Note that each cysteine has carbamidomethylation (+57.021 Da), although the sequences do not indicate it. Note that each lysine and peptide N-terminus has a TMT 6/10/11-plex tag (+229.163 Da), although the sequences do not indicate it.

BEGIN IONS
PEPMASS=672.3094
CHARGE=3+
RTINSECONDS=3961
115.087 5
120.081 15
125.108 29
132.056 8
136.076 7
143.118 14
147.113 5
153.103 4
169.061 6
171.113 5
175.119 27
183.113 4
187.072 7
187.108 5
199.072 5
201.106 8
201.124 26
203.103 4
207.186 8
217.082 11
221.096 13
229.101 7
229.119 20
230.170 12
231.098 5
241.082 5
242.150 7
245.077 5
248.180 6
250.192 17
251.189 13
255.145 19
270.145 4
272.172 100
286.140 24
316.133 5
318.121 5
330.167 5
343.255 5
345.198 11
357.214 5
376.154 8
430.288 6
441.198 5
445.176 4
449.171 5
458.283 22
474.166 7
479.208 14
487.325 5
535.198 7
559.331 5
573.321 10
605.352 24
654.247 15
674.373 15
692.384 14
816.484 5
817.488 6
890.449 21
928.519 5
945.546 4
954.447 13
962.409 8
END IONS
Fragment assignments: 175.119 [y1]; 272.172 [y2]; 962.409 [y8]; 345.198 [b1]; 458.283 [b2]; 605.352 [b3]; 692.384 [b4]; 954.447 [b6]; 255.145 [y2-NH3]; 674.373 [b4-H2O]; 890.449 [b6-CH4SO]; 430.288 [a2]; 330.167 [int. VTE]; 449.171 [int. SM[Oxidation]DV]; 120.081 [imm(F)]; 230.170 [tag ion]
Suggested sequence: DIFSM[Oxidation]DVTEEESDPR (almost certain, 99%)
Molecular formula: C81[13C]4H132N19[15N]O34S
Calculated mass: 2013.9040 Da
Precursor error: +1.2 ppm
Bond coverage: 8 of 14
Measured neutral mass: 2013.906 Da

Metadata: Organism of origin: Drosophila melanogaster. The sample: extract: iPOND streptavidin pull-down of EdU-labelled nascent chromatin; multiplexed conditions: EdU pulse and thymidine chase replicates. Enzyme used for proteolysis: trypsin. MS/MS fragmentation: HCD.